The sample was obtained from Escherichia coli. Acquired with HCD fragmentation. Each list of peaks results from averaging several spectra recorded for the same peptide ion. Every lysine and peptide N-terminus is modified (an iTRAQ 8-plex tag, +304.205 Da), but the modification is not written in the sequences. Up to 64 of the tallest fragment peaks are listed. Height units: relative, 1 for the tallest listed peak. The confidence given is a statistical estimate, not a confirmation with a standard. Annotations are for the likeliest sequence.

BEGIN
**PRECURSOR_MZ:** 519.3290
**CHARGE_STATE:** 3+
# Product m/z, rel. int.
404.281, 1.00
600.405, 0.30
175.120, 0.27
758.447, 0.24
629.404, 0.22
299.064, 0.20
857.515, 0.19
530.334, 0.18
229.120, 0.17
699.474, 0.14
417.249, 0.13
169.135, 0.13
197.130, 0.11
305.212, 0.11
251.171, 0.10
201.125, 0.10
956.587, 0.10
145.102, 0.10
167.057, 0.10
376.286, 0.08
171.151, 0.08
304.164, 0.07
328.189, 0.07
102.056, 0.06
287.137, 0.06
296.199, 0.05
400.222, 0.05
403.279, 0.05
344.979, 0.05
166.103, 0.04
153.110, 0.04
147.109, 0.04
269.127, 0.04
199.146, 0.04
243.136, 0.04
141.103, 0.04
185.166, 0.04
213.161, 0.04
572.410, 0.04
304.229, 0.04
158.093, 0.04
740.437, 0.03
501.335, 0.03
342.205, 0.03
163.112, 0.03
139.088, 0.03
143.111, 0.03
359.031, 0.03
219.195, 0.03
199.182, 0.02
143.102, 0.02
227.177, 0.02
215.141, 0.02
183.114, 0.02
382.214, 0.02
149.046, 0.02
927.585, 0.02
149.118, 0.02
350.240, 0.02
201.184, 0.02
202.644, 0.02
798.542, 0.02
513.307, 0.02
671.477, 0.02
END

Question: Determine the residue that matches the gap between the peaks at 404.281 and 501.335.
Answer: The difference is 97.054, which corresponds to proline (P), residue mass 97.053.

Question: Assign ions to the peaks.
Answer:
  175.12 y1 +R
  304.16 y2 +E
  417.25 y3 +L
  530.33 y4 +I
  629.40 y5 +V
  758.45 y6 +E
  857.52 y7 +V
  956.59 y8 +V
  404.28 b1 +V
  501.34 b2 +P
  600.41 b3 +V
  699.47 b4 +V
  798.54 b5 +V
  927.59 b6 +E
  158.09 y1-NH3
  287.14 y2-NH3
  400.22 y3-NH3
  513.31 y4-NH3
  740.44 y6-H2O
  376.29 a1
  572.41 a3
  671.48 a4
  169.14 int(PV-CO)
  171.15 int(VV-CO)
  185.17 int(VI-CO)
  197.13 int(PV)
  199.15 int(VV)
  199.18 int(IL-CO)
  201.13 int(VE-CO)
  213.16 int(VI)
  215.14 int(LE-CO)
  227.18 int(IL)
  229.12 int(VE)
  243.14 int(LE)
  296.20 int(PVV)
  328.19 int(VVE)
  342.21 int(EVI)
  102.06 immonium E
  305.21 cleaved tag

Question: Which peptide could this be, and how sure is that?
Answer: VPVVVEVILER (99%)

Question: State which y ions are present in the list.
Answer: y1, y2, y3, y4, y5, y6, y7 and y8.

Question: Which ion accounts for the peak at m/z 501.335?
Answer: The peak at m/z 501.335 comes from b2, that is, the first 2 residues (VP), charge 1+.

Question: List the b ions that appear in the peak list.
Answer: b1, b2, b3, b4, b5 and b6.